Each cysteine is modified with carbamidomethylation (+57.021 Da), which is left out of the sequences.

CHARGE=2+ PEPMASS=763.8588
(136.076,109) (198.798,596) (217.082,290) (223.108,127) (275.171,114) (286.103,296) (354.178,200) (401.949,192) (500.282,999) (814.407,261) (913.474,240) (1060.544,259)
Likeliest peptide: SESYFVDAQPQQK, 99%
Formula: C67H99N17O24
Mass error: -1.2 ppm
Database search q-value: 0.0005
Precursor neutral mass: 1525.703 Da
Order taken from the database: S1-E2, S3-Y4, D7-Q9, P10-Q11, Q12-K13
Matched peaks: 136.08 immonium Y, 217.08 b2, 275.17 y2, 286.10 b3-H2O, 354.18 QPQ internal, 500.28 y4, 814.41 y7, 913.47 y8, 1060.54 y9

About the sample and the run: Peptides were produced with trypsin as the protease.